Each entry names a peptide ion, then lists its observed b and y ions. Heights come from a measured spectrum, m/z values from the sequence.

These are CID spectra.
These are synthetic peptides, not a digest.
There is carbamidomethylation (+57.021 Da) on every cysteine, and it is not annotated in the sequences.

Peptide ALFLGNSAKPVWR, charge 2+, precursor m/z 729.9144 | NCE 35
332.20	15	b3
361.20	5	y2
422.25	1	y7^2
445.28	4	b4
460.27	3	y3
479.27	4	y8^2
500.28	1	b10^2
502.30	4	b5
507.78	10	y9^2
557.32	100	y4
564.32	25	y10^2
616.35	5	b6
637.85	58	y11^2
685.41	32	y5
694.40	11	y12^2
703.38	7	b7
756.45	24	y6
774.41	6	b8
843.48	25	y7
902.51	7	b9
957.53	18	y8
999.56	1	b10
1014.55	53	y9
1098.63	2	b11
1127.63	12	y10
1274.70	3	y11
1284.71	6	b12

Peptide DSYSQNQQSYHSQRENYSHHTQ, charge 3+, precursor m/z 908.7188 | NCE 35
305.14	1	y5^2
366.13	4	b3
385.18	12	y3
443.69	1	y7^2
453.16	7	b4
522.24	4	y4
581.22	3	b5
586.27	8	y9^2
609.27	6	y5
650.29	4	y10^2
693.81	47	y11^2
695.26	11	b6
713.29	1	b12^2
762.34	50	y12^2
772.34	8	y6
823.32	5	b7
843.87	16	y13^2
855.37	52	b14^2
886.38	16	y7
887.39	41	y14^2
951.38	30	b8
951.42	30	y15^2
976.91	10	b16^2
1015.42	29	y8
1015.45	29	y16^2
1038.41	6	b9
1058.44	20	b17^2
1072.47	100	y17^2
1101.96	15	b18^2
1136.50	25	y18^2
1170.49	84	b19^2
1171.52	53	y9
1201.48	5	b10
1239.02	55	b20^2
1299.58	2	y10
1305.06	1	y21^2
1338.53	18	b11
1386.61	2	y11
1425.57	6	b12
1523.67	1	y12
1553.63	4	b13
1773.77	1	y14
1952.81	1	b16

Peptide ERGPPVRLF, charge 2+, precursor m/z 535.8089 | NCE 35
166.09	2	y1
220.62	1	b4^2
269.14	8	b5^2
279.17	3	y2
286.15	10	b2
316.20	1	y5^2
318.68	1	b6^2
343.17	3	b3
364.73	4	y6^2
393.24	1	y7^2
396.73	29	b7^2
435.27	6	y3
440.23	1	b4
453.27	15	b8^2
471.29	100	y8^2
537.28	1	b5
631.39	7	y5
636.35	6	b6
728.45	11	y6
785.47	30	y7
792.45	1	b7
905.53	3	b8
941.57	1	y8

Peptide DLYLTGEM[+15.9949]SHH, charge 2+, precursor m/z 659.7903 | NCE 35
229.12	8	b2
293.14	1	y2
357.14	1	y6^2
380.17	3	y3
392.18	41	b3
407.66	6	y7^2
464.20	8	y8^2
505.27	12	b4
527.20	11	y4
545.73	51	y9^2
582.26	2	b10^2
602.28	7	y10^2
606.31	17	b5
663.33	1	b6
713.27	69	y6
792.38	3	b7
814.31	100	y7
927.40	46	y8
939.41	2	b8
1026.44	1	b9
1090.46	9	y9
1163.50	4	b10

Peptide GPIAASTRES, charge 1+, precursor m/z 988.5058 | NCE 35
339.20	2	b4
391.19	3	y3
410.24	6	b5
492.24	13	y4
497.27	4	b6
579.27	7	y5
598.32	2	b7
650.31	8	y6
721.35	15	y7
754.42	63	b8
834.43	8	y8
883.46	100	b9
931.48	4	y9

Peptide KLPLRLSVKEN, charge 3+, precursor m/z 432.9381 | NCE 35
133.06	1	y1
170.12	1	b3^2
242.19	2	b2
245.14	1	y4^2
262.10	1	y2
304.72	1	b5^2
339.24	1	b3
345.20	1	y6^2
361.26	1	b6^2
390.20	1	y3
404.77	1	b7^2
423.25	3	y7^2
452.32	1	b4
454.31	2	b8^2
479.79	1	y8^2
489.27	1	y4
528.31	100	y9^2
576.30	3	y5
582.88	4	b10^2
584.86	17	y10^2
608.42	1	b5
689.38	1	y6
721.51	1	b6
808.54	1	b7
845.48	1	y7
907.61	1	b8
958.57	1	y8
1035.70	1	b9

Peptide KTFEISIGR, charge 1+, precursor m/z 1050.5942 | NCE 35
345.22	5	y3
377.22	1	b3
432.26	11	y4
506.26	6	b4
545.34	100	y5
619.34	23	b5
674.38	7	y6
706.38	17	b6
819.46	42	b7
821.45	21	y7
876.48	19	b8
922.50	21	y8

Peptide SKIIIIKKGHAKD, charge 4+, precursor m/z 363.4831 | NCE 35
134.04	3	y1
167.09	1	y3^2
176.42	1	y5^3
216.13	11	b2
235.62	3	y4^2
261.82	3	y7^3
262.14	3	y2
264.13	9	y5^2
266.19	1	b7^3
278.20	1	b5^2
299.52	17	y8^3
328.18	7	y6^2
329.22	7	b3
333.18	8	y3
334.74	38	b6^2
337.21	30	y9^3
373.59	5	b10^3
374.90	10	y10^3
392.23	31	y7^2
397.26	3	b11^3
412.60	100	y11^3
439.96	24	b12^3
442.30	29	b4
448.77	59	y8^2
455.30	13	y12^3
462.83	1	b8^2
470.24	1	y4
491.34	1	b9^2
505.31	61	y9^2
527.26	6	y5
555.39	15	b5
559.87	1	b10^2
561.85	16	y10^2
595.39	1	b11^2
618.40	2	y11^2
655.35	9	y6
668.47	1	b6
682.44	1	y12^2
783.45	2	y7
796.57	1	b7
896.53	1	y8

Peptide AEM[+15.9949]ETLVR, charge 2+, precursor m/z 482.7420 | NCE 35
175.12	20	y1
201.09	22	b2
244.66	1	y4^2
274.19	23	y2
348.12	11	b3
382.70	100	y6^2
387.27	21	y3
447.22	10	y7^2
477.16	1	b4
488.32	10	y4
578.21	7	b5
617.36	49	y5
691.30	8	b6
764.40	80	y6
790.37	15	b7
893.44	1	y7

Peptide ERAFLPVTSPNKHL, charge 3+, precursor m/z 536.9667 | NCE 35
179.10	1	b3^2
199.13	1	y3^2
269.16	10	y2
286.15	3	b2
304.68	15	y5^2
309.17	3	b5^2
348.20	16	y6^2
357.70	99	b6^2
397.26	2	y3
398.72	23	y7^2
407.23	11	b7^2
448.25	1	y8^2
457.76	23	b8^2
496.78	38	y9^2
501.27	4	b9^2
504.26	11	b4
511.30	6	y4
553.32	2	y10^2
608.35	51	y5
617.34	100	b5
626.86	2	y11^2
662.37	9	y12^2
670.87	6	b12^2
695.38	33	y6
714.39	1	b6
739.40	24	b13^2
740.43	3	y13^2
796.43	67	y7
813.46	41	b7
895.50	8	y8
914.51	8	b8
992.55	4	y9
1001.54	5	b9
1098.59	1	b10
1212.64	1	b11
1323.74	1	y12
1340.73	1	b12

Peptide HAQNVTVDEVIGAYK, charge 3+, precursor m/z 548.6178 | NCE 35
169.08	1	b3^2
191.11	1	y3^2
209.10	4	b2
226.11	3	b4^2
275.64	22	b5^2
310.18	34	y2
326.16	43	b6^2
337.16	5	b3
375.70	13	b7^2
381.21	31	y3
390.22	4	y7^2
433.21	14	b8^2
438.23	92	y4
447.73	23	y8^2
451.20	31	b4
497.27	20	y9^2
497.73	81	b9^2
551.32	1	y5
603.81	100	b11^2
632.32	50	b12^2
650.39	37	y6
651.32	46	b6
654.35	7	y12^2
667.84	66	b13^2
718.38	8	y13^2
749.37	45	b14^2
750.39	39	b7
753.89	1	y14^2
779.43	24	y7
865.42	5	b8
894.46	79	y8
993.53	23	y9
994.46	39	b9
1093.53	11	b10
1094.57	23	y10
1206.61	1	b11

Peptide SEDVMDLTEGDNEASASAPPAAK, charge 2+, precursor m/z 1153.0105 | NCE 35
332.11	1	b3
386.24	5	y4
431.18	1	b4
483.29	100	y5
500.26	1	y11^2
554.33	16	y6
557.28	1	y12^2
562.22	3	b5
614.79	1	y13^2
641.36	25	y7
643.30	1	y14^2
677.24	5	b6
712.40	14	y8
758.35	1	y16^2
790.33	10	b7
799.43	25	y9
814.89	1	y17^2
870.47	18	y10
872.41	1	y18^2
891.38	8	b8
937.93	3	y19^2
987.46	2	y20^2
999.51	7	y11
1020.42	12	b9
1044.97	1	y21^2
1077.44	4	b10
1109.49	1	y22^2
1113.55	16	y12
1192.47	7	b11
1228.58	7	y13
1285.60	53	y14
1306.51	3	b12
1414.64	29	y15
1435.55	11	b13
1506.59	12	b14
1515.69	35	y16
1593.62	7	b15
1628.78	15	y17
1664.66	12	b16
1743.80	10	y18
1751.69	12	b17
1822.73	78	b18
1874.84	4	y19
1919.78	3	b19
1973.91	1	y20